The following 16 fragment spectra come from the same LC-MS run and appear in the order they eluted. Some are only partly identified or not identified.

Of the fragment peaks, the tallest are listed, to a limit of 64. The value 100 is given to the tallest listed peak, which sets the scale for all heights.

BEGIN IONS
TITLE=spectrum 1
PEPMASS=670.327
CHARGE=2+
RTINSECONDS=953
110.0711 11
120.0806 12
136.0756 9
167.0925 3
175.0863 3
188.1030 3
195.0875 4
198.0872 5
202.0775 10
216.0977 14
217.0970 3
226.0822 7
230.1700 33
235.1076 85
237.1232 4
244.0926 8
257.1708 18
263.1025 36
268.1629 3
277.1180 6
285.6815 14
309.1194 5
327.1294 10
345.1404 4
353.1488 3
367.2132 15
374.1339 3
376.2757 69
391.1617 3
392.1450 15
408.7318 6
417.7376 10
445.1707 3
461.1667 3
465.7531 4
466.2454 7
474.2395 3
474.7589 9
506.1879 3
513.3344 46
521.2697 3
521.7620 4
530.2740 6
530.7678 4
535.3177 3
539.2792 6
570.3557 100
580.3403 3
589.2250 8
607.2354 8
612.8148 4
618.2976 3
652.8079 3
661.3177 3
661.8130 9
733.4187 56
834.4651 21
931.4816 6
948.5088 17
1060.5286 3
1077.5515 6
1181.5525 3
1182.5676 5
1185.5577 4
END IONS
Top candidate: DFENTYGHK(+229.16), probability 0.99
Marked peaks:
- 376.2757: y1
- 513.3344: y2
- 570.3557: y3
- 733.4187: y4
- 367.2132: y4^2+
- 834.4651: y5
- 417.7376: y5^2+
- 948.5088: y6
- 474.7589: y6^2+
- 1077.5515: y7
- 539.2792: y7^2+
- 612.8148: y8^2+
- 263.1025: b2
- 392.1450: b3
- 506.1879: b4
- 607.2354: b5
- 408.7318: y5-H2O^2+
- 931.4816: y6-NH3
- 465.7531: y6-H2O^2+
- 466.2454: y6-NH3^2+
- 1060.5286: y7-NH3
- 530.2740: y7-H2O^2+
- 530.7678: y7-NH3^2+
- 374.1339: b3-H2O
- 589.2250: b5-H2O
- 235.1076: a2
- 661.3177: parent-H2O^2+
- 661.8130: parent-NH3^2+
- 167.0925: int. GH-CO
- 188.1030: int. NT-CO
- 195.0875: int. GH
- 198.0872: int. NT-H2O
- 216.0977: int. NT
- 226.0822: int. EN-H2O
- 244.0926: int. EN
- 277.1180: int. FE
- 327.1294: int. ENT-H2O
- 345.1404: int. ENT
- 391.1617: int. FEN
- 110.0711: imm(H)
- 120.0806: imm(F)
- 136.0756: imm(Y)
- 230.1700: tag ion

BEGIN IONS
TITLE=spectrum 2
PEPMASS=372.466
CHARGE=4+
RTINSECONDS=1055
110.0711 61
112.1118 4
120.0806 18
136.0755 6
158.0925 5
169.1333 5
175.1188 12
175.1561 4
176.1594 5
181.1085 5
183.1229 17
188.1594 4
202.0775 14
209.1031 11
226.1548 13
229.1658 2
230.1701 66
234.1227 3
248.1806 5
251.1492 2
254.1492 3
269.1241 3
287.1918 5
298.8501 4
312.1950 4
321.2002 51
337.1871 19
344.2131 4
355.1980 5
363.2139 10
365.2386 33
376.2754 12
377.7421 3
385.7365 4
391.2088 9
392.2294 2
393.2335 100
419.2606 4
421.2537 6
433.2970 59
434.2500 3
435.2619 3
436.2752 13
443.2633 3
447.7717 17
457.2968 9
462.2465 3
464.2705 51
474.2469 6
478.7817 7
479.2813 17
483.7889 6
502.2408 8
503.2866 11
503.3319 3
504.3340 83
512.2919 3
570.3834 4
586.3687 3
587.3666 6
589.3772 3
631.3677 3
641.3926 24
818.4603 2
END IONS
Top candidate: (+229.16)-YAEGT(-18.01)IHAGK(+229.16), probability 0.90
Marked peaks:
- 376.2754: y1
- 433.2970: y2
- 504.3340: y3
- 641.3926: y4
- 321.2002: y4^2+
- 377.7421: y5^2+
- 419.2606: y6^2+
- 447.7717: y7^2+
- 298.8501: y7^3+
- 512.2919: y8^2+
- 393.2335: b1
- 464.2705: b2
- 503.2866: y8-H2O^2+
- 365.2386: a1
- 436.2752: a2
- 181.1085: int. HA-CO
- 209.1031: int. HA
- 251.1492: int. IH
- 254.1492: int. GT(-18.01)I
- 391.2088: int. GT(-18.01)IH
- 110.0711: imm(H)
- 136.0755: imm(Y)
- 230.1701: tag ion

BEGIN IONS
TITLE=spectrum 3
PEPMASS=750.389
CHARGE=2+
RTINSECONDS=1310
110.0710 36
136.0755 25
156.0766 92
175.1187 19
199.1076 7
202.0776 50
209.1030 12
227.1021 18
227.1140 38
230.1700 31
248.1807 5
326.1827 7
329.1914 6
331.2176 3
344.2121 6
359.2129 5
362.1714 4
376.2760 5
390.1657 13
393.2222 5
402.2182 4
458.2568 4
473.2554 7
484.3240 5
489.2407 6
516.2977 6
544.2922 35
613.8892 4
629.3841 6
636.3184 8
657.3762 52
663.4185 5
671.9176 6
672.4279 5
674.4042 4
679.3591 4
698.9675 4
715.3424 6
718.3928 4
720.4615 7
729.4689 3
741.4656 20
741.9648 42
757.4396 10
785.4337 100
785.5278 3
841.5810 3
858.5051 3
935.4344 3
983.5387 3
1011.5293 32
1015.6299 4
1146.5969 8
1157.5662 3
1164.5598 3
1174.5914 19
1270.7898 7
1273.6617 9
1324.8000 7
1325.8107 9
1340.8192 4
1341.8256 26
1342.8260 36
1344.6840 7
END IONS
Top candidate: (+229.16)-ENAIQPEYVAH, probability 0.99
Marked peaks:
- 156.0766: y1
- 227.1140: y2
- 326.1827: y3
- 489.2407: y4
- 715.3424: y6
- 359.2129: b1
- 473.2554: b2
- 544.2922: b3
- 657.3762: b4
- 785.4337: b5
- 1011.5293: b7
- 1174.5914: b8
- 1273.6617: b9
- 209.1030: y2-H2O
- 1157.5662: b8-NH3
- 331.2176: a1
- 516.2977: a3
- 629.3841: a4
- 757.4396: a5
- 983.5387: a7
- 1146.5969: a8
- 199.1076: int. PE-CO
- 227.1021: int. PE
- 390.1657: int. PEY
- 110.0710: imm(H)
- 136.0755: imm(Y)
- 230.1700: tag ion

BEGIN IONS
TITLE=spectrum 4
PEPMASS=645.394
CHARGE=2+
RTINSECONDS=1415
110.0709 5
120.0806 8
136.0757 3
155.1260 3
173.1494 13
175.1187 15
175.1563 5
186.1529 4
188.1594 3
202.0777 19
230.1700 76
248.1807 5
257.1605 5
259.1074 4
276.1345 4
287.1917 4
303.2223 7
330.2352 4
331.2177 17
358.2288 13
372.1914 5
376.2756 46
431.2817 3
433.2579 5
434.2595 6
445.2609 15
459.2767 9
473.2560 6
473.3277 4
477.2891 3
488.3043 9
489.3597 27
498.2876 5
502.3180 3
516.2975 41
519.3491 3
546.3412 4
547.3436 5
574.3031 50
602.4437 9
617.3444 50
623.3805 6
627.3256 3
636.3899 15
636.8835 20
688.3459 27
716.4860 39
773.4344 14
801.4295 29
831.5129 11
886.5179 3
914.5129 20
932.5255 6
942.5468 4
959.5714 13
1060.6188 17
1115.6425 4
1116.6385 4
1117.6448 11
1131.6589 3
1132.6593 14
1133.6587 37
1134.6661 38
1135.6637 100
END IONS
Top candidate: (+229.16)-TQDNLLK(+229.16), probability 0.50 / (+229.16)-TQDNLIK(+229.16), probability 0.50
Marked peaks (best match):
- 376.2756: y1
- 489.3597: y2
- 602.4437: y3
- 716.4860: y4
- 831.5129: y5
- 959.5714: y6
- 331.2177: b1
- 459.2767: b2
- 574.3031: b3
- 688.3459: b4
- 801.4295: b5
- 914.5129: b6
- 942.5468: y6-NH3
- 303.2223: a1
- 431.2817: a2
- 773.4344: a5
- 886.5179: a6
- 636.3899: parent-H2O^2+
- 636.8835: parent-NH3^2+
- 230.1700: tag ion

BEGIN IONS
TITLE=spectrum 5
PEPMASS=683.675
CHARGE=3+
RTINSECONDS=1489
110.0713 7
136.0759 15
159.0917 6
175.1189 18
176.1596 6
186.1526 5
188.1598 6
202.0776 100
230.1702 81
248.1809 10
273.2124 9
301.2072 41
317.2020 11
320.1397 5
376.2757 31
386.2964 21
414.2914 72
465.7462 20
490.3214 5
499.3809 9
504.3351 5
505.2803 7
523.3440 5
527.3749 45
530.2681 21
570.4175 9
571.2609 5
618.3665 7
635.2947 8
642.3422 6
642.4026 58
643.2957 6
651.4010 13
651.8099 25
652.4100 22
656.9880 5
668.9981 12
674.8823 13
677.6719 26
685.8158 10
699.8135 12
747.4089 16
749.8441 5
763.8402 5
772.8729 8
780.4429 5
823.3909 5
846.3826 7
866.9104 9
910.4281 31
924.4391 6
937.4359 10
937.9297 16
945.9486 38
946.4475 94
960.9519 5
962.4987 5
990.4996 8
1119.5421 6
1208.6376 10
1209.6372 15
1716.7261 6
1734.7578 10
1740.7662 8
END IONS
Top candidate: not identified

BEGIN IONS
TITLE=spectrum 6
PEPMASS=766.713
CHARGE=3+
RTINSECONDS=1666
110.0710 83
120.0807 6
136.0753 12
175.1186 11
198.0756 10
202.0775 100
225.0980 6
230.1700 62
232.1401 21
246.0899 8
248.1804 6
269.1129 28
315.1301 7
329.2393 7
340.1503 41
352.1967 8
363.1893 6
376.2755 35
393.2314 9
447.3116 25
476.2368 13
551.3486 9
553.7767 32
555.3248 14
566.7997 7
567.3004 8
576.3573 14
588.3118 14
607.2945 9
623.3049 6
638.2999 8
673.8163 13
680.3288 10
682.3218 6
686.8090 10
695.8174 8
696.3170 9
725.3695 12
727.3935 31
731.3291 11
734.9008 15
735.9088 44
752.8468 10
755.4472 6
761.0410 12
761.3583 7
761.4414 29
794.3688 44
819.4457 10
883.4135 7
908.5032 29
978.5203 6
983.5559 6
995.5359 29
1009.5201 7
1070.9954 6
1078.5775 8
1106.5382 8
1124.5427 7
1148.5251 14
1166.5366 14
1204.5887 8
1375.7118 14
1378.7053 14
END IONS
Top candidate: (+229.16)-MN(+0.98)FGNPSSTHSFGQEAK(+229.16), probability 0.98
Marked peaks:
- 376.2755: y1
- 447.3116: y2
- 576.3573: y3
- 761.4414: y5
- 908.5032: y6
- 995.5359: y7
- 566.7997: y8^2+
- 476.2368: b2
- 623.3049: b3
- 680.3288: b4
- 794.3688: b5
- 1166.5366: b9
- 695.8174: b11^2+
- 1148.5251: b9-H2O
- 686.8090: b11-H2O^2+
- 761.0410: parent-NH3^3+
- 315.1301: int. GQE
- 110.0710: imm(H)
- 120.0807: imm(F)
- 230.1700: tag ion
- 567.3004: y8^2+ M+1
- 696.3170: b11^2+ M+1

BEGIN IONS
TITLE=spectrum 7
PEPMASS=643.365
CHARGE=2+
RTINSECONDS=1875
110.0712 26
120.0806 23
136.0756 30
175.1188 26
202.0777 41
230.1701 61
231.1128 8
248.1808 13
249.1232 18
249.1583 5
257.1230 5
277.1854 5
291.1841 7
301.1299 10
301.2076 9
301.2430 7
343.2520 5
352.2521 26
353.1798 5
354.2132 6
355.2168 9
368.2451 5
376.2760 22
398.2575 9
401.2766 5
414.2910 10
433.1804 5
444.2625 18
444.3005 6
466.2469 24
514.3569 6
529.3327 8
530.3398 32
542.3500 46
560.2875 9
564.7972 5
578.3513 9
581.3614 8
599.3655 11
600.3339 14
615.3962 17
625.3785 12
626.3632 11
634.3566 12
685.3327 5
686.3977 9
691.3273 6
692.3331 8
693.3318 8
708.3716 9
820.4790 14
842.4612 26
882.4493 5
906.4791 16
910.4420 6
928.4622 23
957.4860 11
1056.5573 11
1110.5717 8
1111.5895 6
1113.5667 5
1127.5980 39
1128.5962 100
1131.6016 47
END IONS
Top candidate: (+229.16)-VDLEAMK(+229.16) and a sodium ion in place of a proton (+21.982 Da), position not fixed by the fragments, probability 0.40
Marked peaks:
- 376.2760: y1
- 578.3513: y3
- 842.4612: y5
- 957.4860: y6
- 444.2625: b2
- 708.3716: b4
- 910.4420: b6
- 301.2430: a1
- 882.4493: a6
- 634.3566: parent-H2O^2+
- 230.1701: tag ion

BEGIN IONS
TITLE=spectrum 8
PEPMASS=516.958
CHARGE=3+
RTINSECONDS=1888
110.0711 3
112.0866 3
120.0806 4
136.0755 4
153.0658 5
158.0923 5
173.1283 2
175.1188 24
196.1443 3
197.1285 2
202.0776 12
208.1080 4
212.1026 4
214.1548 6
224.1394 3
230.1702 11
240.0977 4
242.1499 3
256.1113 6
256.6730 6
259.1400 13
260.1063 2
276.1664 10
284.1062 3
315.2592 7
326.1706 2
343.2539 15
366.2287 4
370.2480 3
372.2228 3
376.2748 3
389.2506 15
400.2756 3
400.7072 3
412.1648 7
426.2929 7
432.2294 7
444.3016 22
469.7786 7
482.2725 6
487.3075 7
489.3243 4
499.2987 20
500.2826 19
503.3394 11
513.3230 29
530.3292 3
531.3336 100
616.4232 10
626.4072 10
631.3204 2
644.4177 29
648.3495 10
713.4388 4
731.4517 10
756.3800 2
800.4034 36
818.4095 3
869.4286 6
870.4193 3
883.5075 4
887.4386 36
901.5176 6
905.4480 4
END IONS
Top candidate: unknown

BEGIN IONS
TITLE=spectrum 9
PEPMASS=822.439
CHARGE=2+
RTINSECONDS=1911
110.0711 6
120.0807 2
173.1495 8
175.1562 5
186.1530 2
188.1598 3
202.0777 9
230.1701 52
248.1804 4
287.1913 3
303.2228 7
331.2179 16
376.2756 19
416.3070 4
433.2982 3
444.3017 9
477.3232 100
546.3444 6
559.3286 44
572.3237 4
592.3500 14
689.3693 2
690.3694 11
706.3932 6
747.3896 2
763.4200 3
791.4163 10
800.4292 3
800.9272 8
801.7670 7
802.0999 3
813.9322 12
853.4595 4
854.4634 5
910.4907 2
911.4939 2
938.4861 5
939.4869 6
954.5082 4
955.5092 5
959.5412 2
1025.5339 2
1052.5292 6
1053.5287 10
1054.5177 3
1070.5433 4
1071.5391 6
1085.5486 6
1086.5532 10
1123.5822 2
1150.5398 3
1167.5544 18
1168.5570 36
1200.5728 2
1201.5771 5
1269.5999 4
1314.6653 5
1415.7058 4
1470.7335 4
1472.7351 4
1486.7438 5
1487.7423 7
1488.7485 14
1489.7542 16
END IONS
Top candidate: (+229.16)-TLDMTFNN(+0.98)TK(+229.16), probability 0.99
Marked peaks:
- 376.2756: y1
- 477.3232: y2
- 592.3500: y3
- 706.3932: y4
- 853.4595: y5
- 954.5082: y6
- 1085.5486: y7
- 1200.5728: y8
- 331.2179: b1
- 444.3017: b2
- 559.3286: b3
- 690.3694: b4
- 791.4163: b5
- 938.4861: b6
- 1052.5292: b7
- 1167.5544: b8
- 689.3693: y4-NH3
- 303.2228: a1
- 416.3070: a2
- 763.4200: a5
- 910.4907: a6
- 813.9322: parent-NH3^2+
- 120.0807: imm(F)
- 230.1701: tag ion
- 911.4939: a6 M+1

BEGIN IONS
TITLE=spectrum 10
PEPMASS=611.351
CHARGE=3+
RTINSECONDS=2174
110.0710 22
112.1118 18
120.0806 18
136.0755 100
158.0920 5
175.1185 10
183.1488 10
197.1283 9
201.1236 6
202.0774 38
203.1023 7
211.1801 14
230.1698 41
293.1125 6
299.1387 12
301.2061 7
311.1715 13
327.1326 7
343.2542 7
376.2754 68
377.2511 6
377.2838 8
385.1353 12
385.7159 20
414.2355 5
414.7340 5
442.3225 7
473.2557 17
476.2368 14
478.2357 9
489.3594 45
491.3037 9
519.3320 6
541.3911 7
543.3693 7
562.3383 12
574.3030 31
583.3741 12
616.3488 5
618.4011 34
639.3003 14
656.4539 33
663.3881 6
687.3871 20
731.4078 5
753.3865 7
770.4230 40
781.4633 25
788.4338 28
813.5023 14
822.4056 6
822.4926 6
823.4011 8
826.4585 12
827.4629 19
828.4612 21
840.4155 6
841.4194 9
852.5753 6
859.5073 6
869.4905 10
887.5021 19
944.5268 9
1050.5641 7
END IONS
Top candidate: (+229.16)-AGDTITVYYEIK(+229.16) picked at isotope +1, probability 0.90
Marked peaks:
- 376.2754: y1
- 489.3594: y2
- 618.4011: y3
- 781.4633: y4
- 944.5268: y5
- 301.2061: b1
- 473.2557: b3
- 574.3030: b4
- 687.3871: b5
- 788.4338: b6
- 887.5021: b7
- 1050.5641: b8
- 770.4230: b6-H2O
- 869.4905: b7-H2O
- 859.5073: a7
- 201.1236: int. TV
- 293.1125: int. YE
- 299.1387: int. YY-CO
- 327.1326: int. YY
- 136.0755: imm(Y)
- 230.1698: tag ion

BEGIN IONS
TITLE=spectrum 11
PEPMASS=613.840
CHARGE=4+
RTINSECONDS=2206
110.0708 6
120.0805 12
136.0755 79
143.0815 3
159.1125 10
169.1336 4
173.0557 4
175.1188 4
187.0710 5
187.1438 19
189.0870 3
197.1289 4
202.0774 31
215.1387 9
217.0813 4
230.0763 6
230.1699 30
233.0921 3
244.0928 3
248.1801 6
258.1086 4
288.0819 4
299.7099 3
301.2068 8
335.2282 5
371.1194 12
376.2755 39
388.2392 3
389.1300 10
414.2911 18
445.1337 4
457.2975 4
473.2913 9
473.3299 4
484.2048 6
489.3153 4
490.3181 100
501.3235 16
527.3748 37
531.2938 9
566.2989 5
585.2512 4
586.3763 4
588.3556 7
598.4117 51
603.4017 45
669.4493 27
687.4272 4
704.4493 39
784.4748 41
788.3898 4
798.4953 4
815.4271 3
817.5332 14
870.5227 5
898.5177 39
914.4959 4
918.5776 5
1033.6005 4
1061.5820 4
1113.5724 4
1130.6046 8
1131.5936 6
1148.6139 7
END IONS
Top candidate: (+229.16)-AILAADNYSVN(+0.98)GN(+0.98)TLTLNK(+229.16), probability 0.45 / (+229.16)-ALLAADNYSVN(+0.98)GN(+0.98)TLTLNK(+229.16), probability 0.45
Marked peaks (best match):
- 376.2755: y1
- 490.3181: y2
- 603.4017: y3
- 704.4493: y4
- 817.5332: y5
- 918.5776: y6
- 1033.6005: y7
- 301.2068: b1
- 414.2911: b2
- 527.3748: b3
- 598.4117: b4
- 669.4493: b5
- 784.4748: b6
- 898.5177: b7
- 1061.5820: b8
- 1148.6139: b9
- 473.2913: y2-NH3
- 586.3763: y3-NH3
- 687.4272: y4-NH3
- 1130.6046: b9-H2O
- 1131.5936: b9-NH3
- 870.5227: a7
- 143.0815: int. AA
- 173.0557: int. N(+0.98)G
- 187.0710: int. AD
- 187.1438: int. TL-CO
- 189.0870: int. N(+0.98)T-CO
- 197.1289: int. TL-H2O
- 215.1387: int. TL
- 217.0813: int. N(+0.98)T
- 230.0763: int. DN
- 258.1086: int. AAD
- 288.0819: int. N(+0.98)GN(+0.98)
- 389.1300: int. N(+0.98)GN(+0.98)T
- 136.0755: imm(Y)
- 230.1699: tag ion

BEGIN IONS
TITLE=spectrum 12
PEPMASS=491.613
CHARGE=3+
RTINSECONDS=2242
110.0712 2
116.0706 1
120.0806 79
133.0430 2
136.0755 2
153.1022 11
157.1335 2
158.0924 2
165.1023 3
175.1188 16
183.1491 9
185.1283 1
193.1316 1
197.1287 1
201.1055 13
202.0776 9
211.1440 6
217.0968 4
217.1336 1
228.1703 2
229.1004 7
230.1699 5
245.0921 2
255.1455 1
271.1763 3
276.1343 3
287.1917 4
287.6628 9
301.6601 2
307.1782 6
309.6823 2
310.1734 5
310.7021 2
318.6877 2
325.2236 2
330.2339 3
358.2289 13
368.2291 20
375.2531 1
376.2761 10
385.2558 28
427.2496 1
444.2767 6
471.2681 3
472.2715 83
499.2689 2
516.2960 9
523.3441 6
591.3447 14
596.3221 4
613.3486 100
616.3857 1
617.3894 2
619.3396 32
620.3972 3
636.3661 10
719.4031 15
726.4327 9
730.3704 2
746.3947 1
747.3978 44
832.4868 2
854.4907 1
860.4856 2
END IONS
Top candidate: (+229.16)-GANFQIPMPIR, probability 0.99
Marked peaks:
- 175.1188: y1
- 385.2558: y3
- 193.1316: y3^2+
- 516.2960: y4
- 613.3486: y5
- 307.1782: y5^2+
- 726.4327: y6
- 854.4907: y7
- 287.1917: b1
- 358.2289: b2
- 472.2715: b3
- 619.3396: b4
- 747.3978: b5
- 860.4856: b6
- 158.0924: y1-NH3
- 271.1763: y2-NH3
- 368.2291: y3-NH3
- 499.2689: y4-NH3
- 596.3221: y5-NH3
- 730.3704: b5-NH3
- 330.2339: a2
- 444.2767: a3
- 591.3447: a4
- 719.4031: a5
- 832.4868: a6
- 183.1491: int. IP-CO
- 201.1055: int. PM-CO
- 211.1440: int. IP
- 229.1004: int. PM
- 276.1343: int. FQ
- 120.0806: imm(F)
- 230.1699: tag ion

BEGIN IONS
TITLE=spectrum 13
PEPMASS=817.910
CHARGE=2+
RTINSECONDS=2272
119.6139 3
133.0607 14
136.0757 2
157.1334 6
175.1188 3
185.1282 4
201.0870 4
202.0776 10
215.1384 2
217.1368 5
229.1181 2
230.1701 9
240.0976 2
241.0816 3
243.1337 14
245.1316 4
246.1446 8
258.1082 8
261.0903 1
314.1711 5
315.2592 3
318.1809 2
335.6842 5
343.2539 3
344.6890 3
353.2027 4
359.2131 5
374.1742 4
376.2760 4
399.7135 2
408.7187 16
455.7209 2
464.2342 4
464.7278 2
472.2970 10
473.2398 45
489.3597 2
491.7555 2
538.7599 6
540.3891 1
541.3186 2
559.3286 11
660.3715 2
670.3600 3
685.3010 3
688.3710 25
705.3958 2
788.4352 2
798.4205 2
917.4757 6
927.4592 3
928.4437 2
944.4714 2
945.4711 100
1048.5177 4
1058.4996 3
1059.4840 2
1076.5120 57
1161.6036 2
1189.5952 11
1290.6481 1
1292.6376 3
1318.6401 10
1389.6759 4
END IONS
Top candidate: (+229.16)-EISEQEMLEAIN, probability 0.99
Marked peaks:
- 133.0607: y1
- 246.1446: y2
- 359.2131: b1
- 472.2970: b2
- 559.3286: b3
- 688.3710: b4
- 945.4711: b6
- 1076.5120: b7
- 1189.5952: b8
- 1318.6401: b9
- 1389.6759: b10
- 229.1181: y2-NH3
- 541.3186: b3-H2O
- 670.3600: b4-H2O
- 798.4205: b5-H2O
- 927.4592: b6-H2O
- 928.4437: b6-NH3
- 1058.4996: b7-H2O
- 1059.4840: b7-NH3
- 660.3715: a4
- 917.4757: a6
- 1048.5177: a7
- 1161.6036: a8
- 1290.6481: a9
- 157.1334: int. AI-CO
- 185.1282: int. AI
- 201.0870: int. EA
- 215.1384: int. LE-CO
- 217.1368: int. ML-CO
- 240.0976: int. EQ-H2O
- 243.1337: int. LE
- 245.1316: int. ML
- 258.1082: int. EQ
- 261.0903: int. EM
- 314.1711: int. LEA
- 374.1742: int. EML
- 230.1701: tag ion

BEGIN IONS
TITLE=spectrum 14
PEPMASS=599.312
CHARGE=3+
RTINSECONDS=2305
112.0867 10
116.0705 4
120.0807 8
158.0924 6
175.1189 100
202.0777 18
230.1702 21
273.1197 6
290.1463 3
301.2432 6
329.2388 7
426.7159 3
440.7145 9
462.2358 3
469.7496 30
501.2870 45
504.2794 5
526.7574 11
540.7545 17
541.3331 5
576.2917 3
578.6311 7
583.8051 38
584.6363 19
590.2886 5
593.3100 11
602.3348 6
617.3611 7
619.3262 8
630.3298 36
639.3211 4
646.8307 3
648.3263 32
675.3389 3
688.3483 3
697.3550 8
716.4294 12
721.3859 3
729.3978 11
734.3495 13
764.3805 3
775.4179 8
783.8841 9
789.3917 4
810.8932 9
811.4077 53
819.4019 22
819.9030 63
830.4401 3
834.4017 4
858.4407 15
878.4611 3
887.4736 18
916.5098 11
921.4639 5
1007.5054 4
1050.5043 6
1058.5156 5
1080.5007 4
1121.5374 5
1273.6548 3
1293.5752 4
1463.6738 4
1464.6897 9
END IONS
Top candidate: (+229.16)-VGDEVEAEVLTLDR + a sodium ion in place of a proton (+21.982 Da) (site open), probability 0.90
Marked peaks:
- 175.1189: y1
- 290.1463: y2
- 504.2794: y4
- 617.3611: y5
- 716.4294: y6
- 916.5098: y8
- 583.8051: y10^2+
- 648.3263: y11^2+
- 734.3495: y13^2+
- 329.2388: b1
- 501.2870: b3
- 630.3298: b4
- 729.3978: b5
- 1080.5007: b8
- 158.0924: y1-NH3
- 273.1197: y2-NH3
- 1050.5043: y9-NH3
- 639.3211: y11-H2O^2+
- 301.2432: a1
- 602.3348: a4
- 593.3100: parent-H2O^3+
- 112.0867: imm(R-NH3)
- 230.1702: tag ion

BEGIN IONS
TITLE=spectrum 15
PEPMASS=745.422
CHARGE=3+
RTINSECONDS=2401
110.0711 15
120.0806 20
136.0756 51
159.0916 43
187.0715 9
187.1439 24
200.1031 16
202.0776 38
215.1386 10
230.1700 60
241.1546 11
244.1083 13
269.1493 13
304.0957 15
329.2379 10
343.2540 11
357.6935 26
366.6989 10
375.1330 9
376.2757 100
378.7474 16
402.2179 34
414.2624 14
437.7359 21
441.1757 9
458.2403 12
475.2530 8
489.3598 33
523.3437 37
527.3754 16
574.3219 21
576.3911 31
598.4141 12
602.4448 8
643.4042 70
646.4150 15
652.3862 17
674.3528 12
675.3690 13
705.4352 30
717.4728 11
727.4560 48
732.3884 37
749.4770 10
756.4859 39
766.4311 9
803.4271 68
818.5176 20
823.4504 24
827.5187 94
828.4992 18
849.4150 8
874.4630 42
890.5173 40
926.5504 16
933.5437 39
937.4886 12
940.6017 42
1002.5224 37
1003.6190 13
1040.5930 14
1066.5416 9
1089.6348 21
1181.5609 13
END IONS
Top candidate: (+229.16)-VISNIALIDENGNEFK(+229.16), probability 0.99
Marked peaks:
- 376.2757: y1
- 523.3437: y2
- 652.3862: y3
- 766.4311: y4
- 823.4504: y5
- 937.4886: y6
- 1066.5416: y7
- 1181.5609: y8
- 329.2379: b1
- 756.4859: b5
- 827.5187: b6
- 940.6017: b7
- 120.0806: imm(F)
- 230.1700: tag ion

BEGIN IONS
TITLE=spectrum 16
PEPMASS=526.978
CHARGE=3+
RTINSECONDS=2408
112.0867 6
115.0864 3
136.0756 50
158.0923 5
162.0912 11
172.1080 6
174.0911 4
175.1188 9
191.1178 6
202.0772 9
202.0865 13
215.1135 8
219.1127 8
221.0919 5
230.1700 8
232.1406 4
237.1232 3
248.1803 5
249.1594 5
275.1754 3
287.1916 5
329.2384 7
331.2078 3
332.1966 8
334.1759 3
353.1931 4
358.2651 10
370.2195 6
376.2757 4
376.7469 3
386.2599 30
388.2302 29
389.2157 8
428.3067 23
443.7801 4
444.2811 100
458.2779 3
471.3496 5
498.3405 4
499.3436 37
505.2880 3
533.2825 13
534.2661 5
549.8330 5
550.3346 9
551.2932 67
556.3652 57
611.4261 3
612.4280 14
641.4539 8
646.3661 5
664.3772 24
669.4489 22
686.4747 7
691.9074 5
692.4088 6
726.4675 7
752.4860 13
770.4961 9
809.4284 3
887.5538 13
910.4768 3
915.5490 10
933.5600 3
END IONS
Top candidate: unassigned

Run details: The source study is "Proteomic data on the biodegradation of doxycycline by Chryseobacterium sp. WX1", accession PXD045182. The sample was obtained from Chryseobacterium sp. P567. Experimental condition: strain: WX1; material: cells; time: 24 h; medium: doxycycline degradation medium. Protein digestion was performed with trypsin. These are HCD spectra acquired on Orbitrap Exploris 480.